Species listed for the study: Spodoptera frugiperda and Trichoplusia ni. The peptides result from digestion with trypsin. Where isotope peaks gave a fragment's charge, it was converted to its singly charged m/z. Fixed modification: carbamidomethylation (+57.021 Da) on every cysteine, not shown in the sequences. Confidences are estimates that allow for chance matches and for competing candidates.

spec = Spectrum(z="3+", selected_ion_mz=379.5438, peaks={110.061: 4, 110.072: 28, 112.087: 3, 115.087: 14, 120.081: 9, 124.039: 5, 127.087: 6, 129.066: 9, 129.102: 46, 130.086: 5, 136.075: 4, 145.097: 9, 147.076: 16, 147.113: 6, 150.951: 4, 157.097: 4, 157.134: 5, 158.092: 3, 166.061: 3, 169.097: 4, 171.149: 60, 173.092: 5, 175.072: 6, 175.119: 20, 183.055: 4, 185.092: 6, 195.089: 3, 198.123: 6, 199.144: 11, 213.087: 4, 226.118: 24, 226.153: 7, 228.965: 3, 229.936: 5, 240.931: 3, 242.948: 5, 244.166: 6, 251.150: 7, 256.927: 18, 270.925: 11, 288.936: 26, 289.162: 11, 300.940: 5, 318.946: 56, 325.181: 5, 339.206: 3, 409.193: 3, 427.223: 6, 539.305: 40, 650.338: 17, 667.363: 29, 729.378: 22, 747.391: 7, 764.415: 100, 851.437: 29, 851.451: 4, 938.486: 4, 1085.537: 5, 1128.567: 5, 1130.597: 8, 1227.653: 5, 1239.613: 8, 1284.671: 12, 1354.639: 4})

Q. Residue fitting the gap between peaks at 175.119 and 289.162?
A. That is a gap of 114.043, so it matches asparagine (N) (residue mass 114.043).

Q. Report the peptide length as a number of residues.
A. Residues: 10.

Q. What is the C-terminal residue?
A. Arginine, symbol R.

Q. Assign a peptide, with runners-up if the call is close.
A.
1. VVSSPQLHNR	0.99

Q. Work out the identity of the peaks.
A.
- 175.119: y(1)
- 289.162: y(2)
- 539.305: y(4)
- 667.363: y(5)
- 764.415: y(6)
- 851.451: y(7)
- 938.486: y(8)
- 199.144: b(2)
- 158.092: y(1)-NH3
- 409.193: y(3)-NH3
- 650.338: y(5)-NH3
- 747.391: y(6)-NH3
- 171.149: a(2)
- 147.076: int. SS-CO
- 157.097: int. SP-CO
- 175.072: int. SS
- 185.092: int. SP
- 198.123: int. PQ-CO
- 226.118: int. PQ
- 251.150: int. LH
- 110.072: imm(H)
- 112.087: imm(R-NH3)

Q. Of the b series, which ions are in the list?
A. b2.

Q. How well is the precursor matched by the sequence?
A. Error -0.2 ppm vs. calculated m/z 379.5439.